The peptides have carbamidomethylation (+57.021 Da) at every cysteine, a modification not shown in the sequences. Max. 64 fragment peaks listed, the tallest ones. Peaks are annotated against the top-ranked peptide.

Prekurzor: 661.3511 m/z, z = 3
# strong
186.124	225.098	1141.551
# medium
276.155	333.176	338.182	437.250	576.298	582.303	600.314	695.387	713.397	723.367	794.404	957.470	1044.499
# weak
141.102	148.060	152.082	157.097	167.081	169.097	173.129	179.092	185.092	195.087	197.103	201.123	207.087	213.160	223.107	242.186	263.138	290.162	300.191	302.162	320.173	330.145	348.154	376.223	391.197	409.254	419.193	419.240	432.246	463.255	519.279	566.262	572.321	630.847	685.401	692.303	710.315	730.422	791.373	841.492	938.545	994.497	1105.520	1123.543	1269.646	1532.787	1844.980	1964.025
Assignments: 148.060 y1 +E, 276.155 y2 +K, 333.176 y3 +G, 432.246 y4 +V, 519.279 y5 +S, 576.298 y6 +G, 723.367 y7 +F, 794.404 y8 +A, 957.470 y9 +Y, 1044.499 y10 +S, 1141.551 y11 +P, 1269.646 y12 +K, 1844.980 y17, 225.098 b2 +HS, 338.182 b3 +I, 437.250 b4 +V, 600.314 b5 +Y, 713.397 b6 +L, 841.492 b7 +K, 938.545 b8 +P, 1123.543 y11-H2O, 207.087 b2-H2O, 320.173 b3-H2O, 419.240 b4-H2O, 582.303 b5-H2O, 695.387 b6-H2O, 1532.787 b14-H2O, 197.103 a2, 409.254 a4, 572.321 a5, 685.401 a6, 157.097 int VG, 167.081 int PS-H2O, 173.129 int SI-CO, 185.092 int PS, 186.124 int GK, 201.123 int SI, 213.160 int IV, 242.186 int LK, 263.138 int VY, 300.191 int SIV, 330.145 int PSY-H2O, 348.154 int PSY, 376.223 int IVY, 391.197 int FGSV, 419.193 int PSYA, 463.255 int SIVY, 566.262 int PSYAF
Assignment: HSIVYLKPSYAFGSVGKE
P(correct): 99%
Also possible: none
PTMs: none | Molecular formula: C93H140N22O26 | Theoretical neutral mass: 1981.0309 Da | Explained intensity: 90% | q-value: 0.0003 | Observed mass: 1981.031 Da | Residues whose order the peaks leave open: none

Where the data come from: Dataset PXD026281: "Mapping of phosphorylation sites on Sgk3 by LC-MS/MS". The analysed material came from Homo sapiens. The sample: strain: HEK 293T cells (expression host); material: purified recombinant Sgk3 protein; extract: GluC digest. The digesting enzyme was Glu-C. Instrument | Q Exactive. Peaks come from MaxQuant's processed lists, in which most multiply charged fragments are given as 1+.